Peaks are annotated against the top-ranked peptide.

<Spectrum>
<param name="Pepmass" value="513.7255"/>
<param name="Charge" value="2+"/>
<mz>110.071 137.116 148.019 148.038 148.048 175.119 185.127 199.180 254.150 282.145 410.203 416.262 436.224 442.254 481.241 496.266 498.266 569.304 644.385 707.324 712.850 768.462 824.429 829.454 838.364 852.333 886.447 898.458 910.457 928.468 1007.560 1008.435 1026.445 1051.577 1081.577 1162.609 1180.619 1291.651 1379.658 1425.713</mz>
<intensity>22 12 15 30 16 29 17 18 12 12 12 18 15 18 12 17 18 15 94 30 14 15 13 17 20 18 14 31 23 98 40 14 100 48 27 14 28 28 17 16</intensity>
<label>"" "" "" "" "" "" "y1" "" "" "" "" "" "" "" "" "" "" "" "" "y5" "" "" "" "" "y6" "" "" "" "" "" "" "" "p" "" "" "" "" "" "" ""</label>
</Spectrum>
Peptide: TSMTEEYR[+10.0083] - 70%

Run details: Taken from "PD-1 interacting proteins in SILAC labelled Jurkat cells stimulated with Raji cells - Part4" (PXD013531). Taxonomy: Homo sapiens. Sample details: strain: Jurkat T cells with heavy-labelled Raji B cells; material: PD-1-OST affinity-purified complexes from cell lysate; extract: Strep-Tactin affinity purification. The proteins had been digested by trypsin. Mass spectrometer used: Orbitrap Fusion Lumos. Peaks come from MaxQuant's processed lists, in which most multiply charged fragments are given as 1+.